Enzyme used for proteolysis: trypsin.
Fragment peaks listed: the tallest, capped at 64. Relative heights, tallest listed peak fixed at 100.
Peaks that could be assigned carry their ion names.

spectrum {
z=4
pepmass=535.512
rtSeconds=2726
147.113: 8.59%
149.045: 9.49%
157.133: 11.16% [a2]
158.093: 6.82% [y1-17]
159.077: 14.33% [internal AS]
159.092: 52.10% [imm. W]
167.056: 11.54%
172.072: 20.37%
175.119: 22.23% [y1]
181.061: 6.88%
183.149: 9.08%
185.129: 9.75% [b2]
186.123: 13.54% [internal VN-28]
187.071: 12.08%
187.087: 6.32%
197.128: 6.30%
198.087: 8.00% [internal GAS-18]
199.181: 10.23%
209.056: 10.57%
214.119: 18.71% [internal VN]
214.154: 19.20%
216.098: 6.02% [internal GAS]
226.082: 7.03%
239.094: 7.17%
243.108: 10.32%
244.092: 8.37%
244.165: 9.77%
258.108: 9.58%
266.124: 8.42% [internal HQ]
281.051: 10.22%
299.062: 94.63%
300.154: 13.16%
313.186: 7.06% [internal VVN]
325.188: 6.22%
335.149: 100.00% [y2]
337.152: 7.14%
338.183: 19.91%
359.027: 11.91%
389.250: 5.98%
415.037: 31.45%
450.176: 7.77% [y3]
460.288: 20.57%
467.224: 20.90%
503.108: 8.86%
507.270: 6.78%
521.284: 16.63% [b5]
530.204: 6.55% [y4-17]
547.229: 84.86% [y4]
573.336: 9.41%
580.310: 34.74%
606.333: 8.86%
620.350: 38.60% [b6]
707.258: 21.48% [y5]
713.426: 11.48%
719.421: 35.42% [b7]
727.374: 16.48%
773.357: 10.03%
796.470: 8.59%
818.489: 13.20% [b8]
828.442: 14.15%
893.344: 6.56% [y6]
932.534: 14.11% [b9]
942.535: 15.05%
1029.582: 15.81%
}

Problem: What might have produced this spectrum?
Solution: IAHQAVVVNVGASWC(+57.02)PDC(+57.02)R
P(correct): 99%